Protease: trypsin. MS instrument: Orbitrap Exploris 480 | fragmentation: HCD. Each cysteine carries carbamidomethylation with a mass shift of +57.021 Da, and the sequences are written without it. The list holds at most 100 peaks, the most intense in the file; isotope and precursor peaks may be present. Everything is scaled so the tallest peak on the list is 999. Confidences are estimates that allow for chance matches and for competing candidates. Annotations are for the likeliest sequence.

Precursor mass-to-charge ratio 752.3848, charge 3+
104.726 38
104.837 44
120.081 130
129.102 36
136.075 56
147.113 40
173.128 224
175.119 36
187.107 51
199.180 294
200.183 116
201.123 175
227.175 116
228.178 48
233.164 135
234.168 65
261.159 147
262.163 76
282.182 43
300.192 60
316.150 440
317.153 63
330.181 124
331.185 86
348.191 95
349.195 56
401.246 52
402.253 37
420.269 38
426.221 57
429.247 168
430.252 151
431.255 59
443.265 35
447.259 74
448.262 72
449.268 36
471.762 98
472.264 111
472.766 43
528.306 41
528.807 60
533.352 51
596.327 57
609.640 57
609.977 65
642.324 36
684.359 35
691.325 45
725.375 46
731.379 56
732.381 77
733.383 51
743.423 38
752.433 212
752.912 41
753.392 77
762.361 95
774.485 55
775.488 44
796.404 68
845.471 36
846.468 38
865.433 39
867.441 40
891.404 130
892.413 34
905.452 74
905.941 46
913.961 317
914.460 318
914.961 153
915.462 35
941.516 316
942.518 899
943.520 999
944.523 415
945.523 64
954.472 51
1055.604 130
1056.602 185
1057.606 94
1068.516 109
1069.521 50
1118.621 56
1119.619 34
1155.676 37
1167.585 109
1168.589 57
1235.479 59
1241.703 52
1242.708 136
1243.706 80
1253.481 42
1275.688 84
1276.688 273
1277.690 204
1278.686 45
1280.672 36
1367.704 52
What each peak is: 175.119 y(1)+ +R, 426.221 y(3)+ +HN, 596.327 y(5)+ +AV, 725.375 y(6)+ +E, 796.404 y(7)+ +A, 867.441 y(8)+ +A, 954.472 y(9)+ +S, 1068.516 y(10)+ +N, 1167.585 y(11)+ +V, 1280.672 y(12)+ +I, 1367.704 y(13)+ +S, 684.359 y(13)++, 865.433 y(16)++ +TNF, 913.961 y(17)++ +P, 201.123 b(2)+ +SL, 316.150 b(3)+ +D, 905.452 y(17)-NH3++, 173.128 a(2)+, 282.182 int. SIV-H2O, 300.192 int. SIV, 120.081 F immonium, 317.153 b(3)+ isotope, 914.460 y(17)++ isotope, 914.961 y(17)++ 2nd isotope, 915.462 y(17)++ 3rd isotope, 1069.521 y(10)+ isotope, 1168.589 y(11)+ isotope
Leading candidate: SLDLPTNFSIVNSAAEAVHNR - 0.99
Modified residues: none; Mass error: -0.7 ppm; Intensity explained: 26%; Bond coverage: 15 of 20; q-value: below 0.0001; Protein: 4-hydroxythreonine-4-phosphate dehydrogenase PdxA (pdxA, A0A415A8P8); Residues: 53-73; Species: Bacteroides intestinalis; Measured neutral mass: 2254.133 Da; Residues whose order the peaks leave open: S1-L2, T6-F8, A17-V18, H19-N20
Probably mixed in: FLSVLPLGGNNITR/2 at m/z 750.93, with 261.159 b(2)+, 348.191 b(3)+, 447.259 b(4)+, 731.379 y(7)+, 941.516 y(9)+